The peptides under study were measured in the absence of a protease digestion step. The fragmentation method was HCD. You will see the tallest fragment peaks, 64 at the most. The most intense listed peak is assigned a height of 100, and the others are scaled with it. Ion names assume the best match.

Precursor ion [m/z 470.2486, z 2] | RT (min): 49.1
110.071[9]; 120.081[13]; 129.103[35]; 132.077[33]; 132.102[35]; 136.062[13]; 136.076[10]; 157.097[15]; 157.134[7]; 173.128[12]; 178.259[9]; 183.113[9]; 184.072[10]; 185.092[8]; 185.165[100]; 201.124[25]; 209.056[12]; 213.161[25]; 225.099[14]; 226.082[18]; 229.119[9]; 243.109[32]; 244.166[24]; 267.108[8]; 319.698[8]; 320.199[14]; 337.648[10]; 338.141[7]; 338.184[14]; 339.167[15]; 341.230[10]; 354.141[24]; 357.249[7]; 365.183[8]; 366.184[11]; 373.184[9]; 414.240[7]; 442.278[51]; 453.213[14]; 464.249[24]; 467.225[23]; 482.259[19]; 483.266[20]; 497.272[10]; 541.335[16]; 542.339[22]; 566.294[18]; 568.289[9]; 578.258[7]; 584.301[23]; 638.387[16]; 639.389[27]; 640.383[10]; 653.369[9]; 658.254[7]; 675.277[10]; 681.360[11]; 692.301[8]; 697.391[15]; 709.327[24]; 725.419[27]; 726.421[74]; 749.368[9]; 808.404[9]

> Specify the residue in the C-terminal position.
It is leucine or isoleucine (L/I).

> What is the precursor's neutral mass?
938.483 Da, obtained as 2 × (m/z − 1.00728).

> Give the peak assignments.
132.102 is y1, 243.109 is b2, 213.161 is y2-H2O, 709.327 is b6, 354.141 is int SEH, 467.225 is int LSEH, 584.301 is y5, 226.082 is b2-NH3, 566.294 is y5-H2O, 697.391 is y6, 339.167 is b3-NH3, 338.184 is b3-H2O, 225.099 is b2-H2O, 497.272 is y4, 110.071 is immonium H, 692.301 is b6-NH3

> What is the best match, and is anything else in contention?
  QNLSEHVL (confidence 85%)

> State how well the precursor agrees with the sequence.
Compared with the calculated m/z (470.2483), the error amounts to +0.5 ppm.

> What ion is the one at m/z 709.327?
The ion b6 accounts for m/z 709.327: the first 6 residues (QNLSEH), charge 1+.

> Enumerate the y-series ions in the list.
y1, y4, y5 and y6.